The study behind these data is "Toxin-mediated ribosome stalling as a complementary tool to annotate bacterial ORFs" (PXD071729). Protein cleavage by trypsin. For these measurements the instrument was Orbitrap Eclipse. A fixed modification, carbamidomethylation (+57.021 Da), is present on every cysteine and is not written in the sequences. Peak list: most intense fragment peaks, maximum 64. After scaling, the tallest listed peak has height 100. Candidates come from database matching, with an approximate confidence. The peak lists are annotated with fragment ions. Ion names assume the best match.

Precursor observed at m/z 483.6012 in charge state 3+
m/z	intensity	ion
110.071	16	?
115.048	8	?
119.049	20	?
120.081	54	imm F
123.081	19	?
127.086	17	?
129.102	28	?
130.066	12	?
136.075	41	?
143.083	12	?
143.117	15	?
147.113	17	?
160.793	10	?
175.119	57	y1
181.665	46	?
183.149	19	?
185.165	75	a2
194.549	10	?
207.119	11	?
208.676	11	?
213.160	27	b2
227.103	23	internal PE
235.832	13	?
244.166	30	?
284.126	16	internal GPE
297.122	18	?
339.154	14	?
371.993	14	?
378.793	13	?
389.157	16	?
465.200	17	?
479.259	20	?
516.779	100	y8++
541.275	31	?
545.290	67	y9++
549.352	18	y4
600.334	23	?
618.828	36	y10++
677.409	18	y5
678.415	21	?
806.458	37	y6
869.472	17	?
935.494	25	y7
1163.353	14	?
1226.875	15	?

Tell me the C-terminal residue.
Arginine [R].

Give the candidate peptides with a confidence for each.
LVFGPEEQFVKR
Match probability: 99%
Also possible: none in contention

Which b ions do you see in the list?
b2.